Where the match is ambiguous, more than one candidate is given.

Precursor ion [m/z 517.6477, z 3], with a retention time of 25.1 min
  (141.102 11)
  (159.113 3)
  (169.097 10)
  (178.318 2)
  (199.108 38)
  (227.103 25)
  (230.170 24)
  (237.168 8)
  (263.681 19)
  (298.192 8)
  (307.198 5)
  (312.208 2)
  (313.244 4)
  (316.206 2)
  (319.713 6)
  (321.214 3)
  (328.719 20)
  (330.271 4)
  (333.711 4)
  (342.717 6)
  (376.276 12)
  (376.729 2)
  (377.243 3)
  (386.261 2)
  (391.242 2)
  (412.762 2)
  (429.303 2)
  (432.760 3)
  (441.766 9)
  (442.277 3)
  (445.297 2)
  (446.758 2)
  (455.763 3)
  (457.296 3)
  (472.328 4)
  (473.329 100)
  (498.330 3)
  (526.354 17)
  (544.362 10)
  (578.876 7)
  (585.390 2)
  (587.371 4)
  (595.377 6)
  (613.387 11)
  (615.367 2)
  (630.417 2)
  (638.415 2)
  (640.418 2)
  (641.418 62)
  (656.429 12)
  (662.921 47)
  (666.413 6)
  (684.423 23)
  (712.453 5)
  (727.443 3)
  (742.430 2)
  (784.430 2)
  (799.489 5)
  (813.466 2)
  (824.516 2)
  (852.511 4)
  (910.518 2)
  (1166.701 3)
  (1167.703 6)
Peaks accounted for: y1 +K(tmt) at 376.276, y2 +P at 473.329, y2 2+ at 237.168, y3 +A at 544.362, y4 +P at 641.418, y4 2+ at 321.214, y5 +A at 712.453, y6 +S at 799.489, y7 2+ +K(tmt) at 578.876, y9 2+ +PA at 662.921, y10 2+ +E at 727.443, b2 +PE at 227.103, b5 2+ +PAK(tmt) at 376.729, b7 +SA at 910.518, b7 2+ at 455.763, y3-H2O at 526.354, y6-H2O 2+ at 391.242, b7-H2O 2+ at 446.758, a2 at 199.108, internal PA-CO at 141.102, internal PA at 169.097, internal AK(tmt) at 429.303, internal K(tmt)S at 445.297, internal AK(tmt)SA at 587.371, internal PAK(tmt)S at 613.387, internal PAK(tmt)SA at 684.423, cleaved tag at 230.170
ID: PEPAK(tmt)SAPAPK(tmt)
ID confidence: 99%
Modified residues: a TMT 6/10/11-plex tag on K5 and a TMT 6/10/11-plex tag on K11 | Calculated mass: 1549.9234 Da | Cleavages seen: 9 of 10 | Residues the ladder does not order: P3-A4

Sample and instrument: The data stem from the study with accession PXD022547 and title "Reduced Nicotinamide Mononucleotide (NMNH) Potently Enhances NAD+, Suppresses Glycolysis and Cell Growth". Sample from Homo sapiens. Proteins extracted in 8 M urea, reduced, alkylated, trypsin digested 14 h, TMT sixplex labelled, pooled, desalted, HPLC fractionated; nano-LC-MS/MS on Orbitrap Fusion Lumos in data-dependent acquisition. Sample details: material: cultured cells. Cleavage enzyme: trypsin. Instrument and fragmentation method: Orbitrap Fusion Lumos, HCD.